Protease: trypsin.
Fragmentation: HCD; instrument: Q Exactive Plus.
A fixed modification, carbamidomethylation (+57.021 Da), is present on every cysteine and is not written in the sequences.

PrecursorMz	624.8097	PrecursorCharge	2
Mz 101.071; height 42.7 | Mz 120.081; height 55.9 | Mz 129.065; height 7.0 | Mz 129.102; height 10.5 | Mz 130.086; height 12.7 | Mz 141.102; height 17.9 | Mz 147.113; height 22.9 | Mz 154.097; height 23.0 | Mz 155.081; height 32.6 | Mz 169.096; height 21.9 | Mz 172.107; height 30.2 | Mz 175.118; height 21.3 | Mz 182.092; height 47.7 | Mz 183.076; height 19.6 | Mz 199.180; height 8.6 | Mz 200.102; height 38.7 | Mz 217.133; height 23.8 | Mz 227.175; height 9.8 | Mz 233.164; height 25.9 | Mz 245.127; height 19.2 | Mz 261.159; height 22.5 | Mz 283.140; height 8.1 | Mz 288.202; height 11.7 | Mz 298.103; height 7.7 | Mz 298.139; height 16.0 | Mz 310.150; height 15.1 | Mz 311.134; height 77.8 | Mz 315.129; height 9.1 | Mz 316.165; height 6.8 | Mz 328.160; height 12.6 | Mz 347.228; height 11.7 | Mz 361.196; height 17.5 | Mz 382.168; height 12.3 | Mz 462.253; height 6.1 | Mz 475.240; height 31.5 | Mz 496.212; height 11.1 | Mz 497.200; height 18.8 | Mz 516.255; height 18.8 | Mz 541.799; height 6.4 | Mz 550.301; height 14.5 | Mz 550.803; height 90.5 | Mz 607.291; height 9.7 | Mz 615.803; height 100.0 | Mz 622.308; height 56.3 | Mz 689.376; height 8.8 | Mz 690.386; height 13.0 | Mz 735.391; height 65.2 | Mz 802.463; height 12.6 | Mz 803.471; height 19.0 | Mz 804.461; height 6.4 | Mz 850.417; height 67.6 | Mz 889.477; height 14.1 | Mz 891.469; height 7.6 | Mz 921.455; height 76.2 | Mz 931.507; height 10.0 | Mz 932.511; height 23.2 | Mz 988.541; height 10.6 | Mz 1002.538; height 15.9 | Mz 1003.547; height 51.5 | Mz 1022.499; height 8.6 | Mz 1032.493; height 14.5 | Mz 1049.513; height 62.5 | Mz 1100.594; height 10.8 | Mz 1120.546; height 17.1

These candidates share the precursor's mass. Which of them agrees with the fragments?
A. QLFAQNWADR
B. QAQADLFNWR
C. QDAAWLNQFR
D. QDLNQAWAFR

Option: B; peptide: QAQADLFNWR. Matched b and y ion counts: 2 for A, 11 for B, 3 for C and 2 for D.

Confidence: 0.99
Fragment ions:
101.071 → a1
120.081 → immonium F
172.107 → a2
175.118 → y1
182.092 → b2-H2O
183.076 → b2-NH3
200.102 → b2
233.164 → internal LF-CO
261.159 → internal LF
310.150 → b3-H2O
311.134 → b3-NH3
315.129 → internal QAD
328.160 → b3
361.196 → y2
382.168 → b4-NH3
475.240 → y3
496.212 → b5-H2O
497.200 → b5-NH3
516.255 → y8-H2O 2+
615.803 → precursor-H2O 2+
622.308 → y4
735.391 → y5
850.417 → y6
921.455 → y7
1032.493 → y8-NH3
1049.513 → y8
1120.546 → y9
Probable co-eluting peptide: FPAELNLDTVK [z=2] - y1 147.113, b2 245.127, b3 316.165, y3 347.228, y4 462.253, y6 689.376, y7 802.463, y8 931.507, y9 1002.538